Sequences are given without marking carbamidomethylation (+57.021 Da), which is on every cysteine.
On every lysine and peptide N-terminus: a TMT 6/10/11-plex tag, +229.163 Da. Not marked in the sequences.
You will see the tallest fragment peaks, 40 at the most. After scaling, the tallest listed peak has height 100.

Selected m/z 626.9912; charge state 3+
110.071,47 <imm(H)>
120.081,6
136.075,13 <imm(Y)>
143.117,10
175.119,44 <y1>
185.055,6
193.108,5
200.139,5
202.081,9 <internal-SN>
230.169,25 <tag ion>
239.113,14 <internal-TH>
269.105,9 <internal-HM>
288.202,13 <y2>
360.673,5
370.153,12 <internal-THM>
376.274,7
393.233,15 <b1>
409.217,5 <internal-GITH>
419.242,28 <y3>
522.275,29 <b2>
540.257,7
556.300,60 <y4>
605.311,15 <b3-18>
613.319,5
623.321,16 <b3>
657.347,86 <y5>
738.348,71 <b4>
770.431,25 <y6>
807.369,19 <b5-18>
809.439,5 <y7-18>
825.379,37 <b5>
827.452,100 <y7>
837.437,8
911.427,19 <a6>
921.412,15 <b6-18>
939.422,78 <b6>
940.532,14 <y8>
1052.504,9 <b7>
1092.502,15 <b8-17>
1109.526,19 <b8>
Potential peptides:
- YETDSNLGITHMLR: 0.99
Modified residues: only the fixed ones
Molecular formula: C78[13C]4H132N21[15N]O26S
Bond coverage: 13 of 13
Protein: Uncharacterized protein (NEMVEDRAFT_v1g243534, A7S8C3)
Measured neutral mass: 1877.952 Da
Order not fixed by the main ion series: none

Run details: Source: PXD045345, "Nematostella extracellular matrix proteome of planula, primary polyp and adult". The specimen is from Nematostella vectensis. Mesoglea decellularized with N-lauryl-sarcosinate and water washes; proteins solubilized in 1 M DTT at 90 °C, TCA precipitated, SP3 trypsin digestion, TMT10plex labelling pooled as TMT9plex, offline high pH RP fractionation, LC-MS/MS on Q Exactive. Conditions of this sample: material: decellularized mesoglea (extracellular matrix). The sample was digested using trypsin. The instrument in this experiment was Q Exactive.